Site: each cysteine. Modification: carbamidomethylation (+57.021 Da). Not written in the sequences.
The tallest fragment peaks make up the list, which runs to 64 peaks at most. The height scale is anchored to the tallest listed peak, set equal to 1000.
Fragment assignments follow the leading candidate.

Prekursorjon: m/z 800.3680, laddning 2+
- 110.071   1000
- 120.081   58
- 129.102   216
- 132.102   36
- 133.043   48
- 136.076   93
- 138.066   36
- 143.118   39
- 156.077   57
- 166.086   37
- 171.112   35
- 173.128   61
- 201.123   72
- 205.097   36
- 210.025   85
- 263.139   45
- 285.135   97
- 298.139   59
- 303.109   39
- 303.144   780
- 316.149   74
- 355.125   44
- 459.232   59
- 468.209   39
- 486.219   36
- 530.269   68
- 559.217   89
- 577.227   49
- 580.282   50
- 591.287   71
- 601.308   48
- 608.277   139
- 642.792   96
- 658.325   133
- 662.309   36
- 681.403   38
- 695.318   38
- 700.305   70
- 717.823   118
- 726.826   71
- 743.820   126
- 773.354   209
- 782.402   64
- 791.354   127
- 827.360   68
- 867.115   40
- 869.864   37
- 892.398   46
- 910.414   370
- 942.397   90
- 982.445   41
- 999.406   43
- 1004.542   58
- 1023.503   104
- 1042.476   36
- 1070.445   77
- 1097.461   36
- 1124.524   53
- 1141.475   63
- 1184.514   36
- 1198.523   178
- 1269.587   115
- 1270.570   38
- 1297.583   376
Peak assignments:
166.086	y1 +F
303.144	y2 +H
459.232	y4 +GV
530.269	y5 +A
601.308	y6 +A
658.325	y7 +G
773.354	y8 +D
910.414	y9 +H
1023.503	y10 +I
642.792	y12^2 +CT
700.305	y13^2 +D
743.820	y14^2 +S
201.123	b2 +LS
316.149	b3 +D
577.227	b5 +CT
827.360	b7 +IH
942.397	b8 +D
999.406	b9 +G
1070.445	b10 +A
1198.523	b12 +AG
1297.583	b13 +V
717.823	b14^2 +H
285.135	y2-18
892.398	y9-18
298.139	b3-18
559.217	b5-18
173.128	a2
1269.587	a13
791.354	precursor-18^2
110.071	immonium H
120.081	immonium F
133.043	immonium C(cam)
First choice: LSDCTIHDGAAGVHF
Confidence: good, 90%
Not ruled out: none close
Chemical formula: C68H102N20O23S; Calculated mass: 1598.7147 Da; Error: +4.2 ppm; Explained intensity: 73%; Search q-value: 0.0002; From protein: Heterogeneous nuclear ribonucleoprotein F (HNRNPF, P52597); Location: 31-45; Organism: Homo sapiens; Observed mass: 1598.721 Da; Order not fixed by the main ion series: C4-T5

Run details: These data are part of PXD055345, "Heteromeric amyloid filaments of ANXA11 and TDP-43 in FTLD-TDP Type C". The biological material was derived from Homo sapiens. The proteins underwent chymotrypsin digestion. Instrument and fragmentation method: Q Exactive Plus, HCD.